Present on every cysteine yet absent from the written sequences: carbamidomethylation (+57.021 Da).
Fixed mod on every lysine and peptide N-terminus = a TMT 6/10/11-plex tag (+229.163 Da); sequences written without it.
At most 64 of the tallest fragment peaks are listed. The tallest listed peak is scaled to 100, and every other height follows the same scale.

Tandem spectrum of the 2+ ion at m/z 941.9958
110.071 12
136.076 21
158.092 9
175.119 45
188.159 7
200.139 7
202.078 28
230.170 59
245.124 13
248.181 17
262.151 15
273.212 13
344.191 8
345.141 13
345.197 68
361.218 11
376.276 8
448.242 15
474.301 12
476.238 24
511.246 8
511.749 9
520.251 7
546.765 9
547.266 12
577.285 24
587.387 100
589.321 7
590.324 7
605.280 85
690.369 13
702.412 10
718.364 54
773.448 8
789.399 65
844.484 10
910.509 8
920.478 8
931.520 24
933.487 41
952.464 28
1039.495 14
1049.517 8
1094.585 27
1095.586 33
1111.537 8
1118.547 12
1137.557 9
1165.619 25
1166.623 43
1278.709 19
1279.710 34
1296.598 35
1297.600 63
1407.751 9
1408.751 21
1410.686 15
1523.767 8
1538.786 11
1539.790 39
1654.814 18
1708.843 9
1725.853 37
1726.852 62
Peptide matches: {"DMELAYSAADIIVSR": "99%"}
Modified residues: only the fixed ones
Chemical formula: C79[13C]4H136N19[15N]O27S
Calculated mass: 1881.9709 Da
Backbone bonds with an ion: 14 of 14
Source protein: UDP-N-acetylglucosamine--N-acetylmuramyl-(pentapeptide) pyrophosphoryl-undecaprenol N-acetylglucosamine transferase (murG, A0A0N0IVE8)
Precursor neutral mass: 1881.977 Da
Residues whose order the peaks leave open: none
Explained peaks: 175.119 y1; 262.151 y2; 361.218 y3; 474.301 y4; 587.387 y5; 702.412 y6; 773.448 y7; 844.484 y8; 931.520 y9; 1094.585 y10; 1165.619 y11; 1278.709 y12; 1407.751 y13; 1538.786 y14; 345.197 b1; 476.238 b2; 605.280 b3; 718.364 b4; 789.399 b5; 952.464 b6; 1039.495 b7; 1296.598 b10; 158.092 y1-NH3; 245.124 y2-NH3; 344.191 y3-NH3; 448.242 a2; 577.285 a3; 690.369 a4; 933.487 precursor-NH3^2+; 345.141 int(SAAD); 136.076 Y immonium; 230.170 intact tag; 1095.586 y10 isotope

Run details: Species of origin: Chryseobacterium sp. P567. Protease for the digest: trypsin. Acquisition: HCD on Orbitrap Exploris 480.